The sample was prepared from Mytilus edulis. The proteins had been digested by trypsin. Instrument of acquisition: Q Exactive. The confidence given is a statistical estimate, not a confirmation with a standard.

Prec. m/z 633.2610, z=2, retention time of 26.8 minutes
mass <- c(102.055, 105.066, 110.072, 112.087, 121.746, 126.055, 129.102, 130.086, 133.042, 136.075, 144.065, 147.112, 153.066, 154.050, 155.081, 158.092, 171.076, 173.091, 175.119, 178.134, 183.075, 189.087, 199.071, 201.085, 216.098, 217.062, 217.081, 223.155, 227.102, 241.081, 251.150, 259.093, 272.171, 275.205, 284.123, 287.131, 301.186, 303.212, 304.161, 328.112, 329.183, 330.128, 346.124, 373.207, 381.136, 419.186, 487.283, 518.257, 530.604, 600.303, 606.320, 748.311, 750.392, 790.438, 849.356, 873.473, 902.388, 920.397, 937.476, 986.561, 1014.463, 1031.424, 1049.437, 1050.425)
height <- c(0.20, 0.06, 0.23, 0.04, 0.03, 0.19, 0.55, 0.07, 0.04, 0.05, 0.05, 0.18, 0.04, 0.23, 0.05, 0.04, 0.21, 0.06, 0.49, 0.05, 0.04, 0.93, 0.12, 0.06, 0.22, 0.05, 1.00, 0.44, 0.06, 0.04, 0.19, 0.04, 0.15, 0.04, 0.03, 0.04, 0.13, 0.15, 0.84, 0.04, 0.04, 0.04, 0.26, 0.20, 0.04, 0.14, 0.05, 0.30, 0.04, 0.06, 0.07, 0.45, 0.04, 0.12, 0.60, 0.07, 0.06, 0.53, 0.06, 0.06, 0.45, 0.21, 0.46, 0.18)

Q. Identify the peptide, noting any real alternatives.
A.
  SEEATDDVDER (confidence 99%)

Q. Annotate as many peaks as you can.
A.
- 175.119: y1
- 304.161: y2
- 419.186: y3
- 518.257: y4
- 748.311: y6
- 849.356: y7
- 920.397: y8
- 1049.437: y9
- 217.081: b2
- 346.124: b3
- 158.092: y1-NH3
- 902.388: y8-H2O
- 1031.424: y9-H2O
- 199.071: b2-H2O
- 328.112: b3-H2O
- 189.087: a2
- 155.081: AT-H2O internal
- 173.091: AT internal
- 183.075: EA-H2O internal
- 201.085: EA internal
- 241.081: EE-H2O internal
- 259.093: EE internal
- 330.128: EEA internal
- 102.055: imm E
- 112.087: imm R-NH3

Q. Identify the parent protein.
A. Presenilin (MEDL_37426, A0A8S3STJ9), residues 340 to 350.

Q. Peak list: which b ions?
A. b2 and b3.

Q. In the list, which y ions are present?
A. y1, y2, y3, y4, y6, y7, y8 and y9.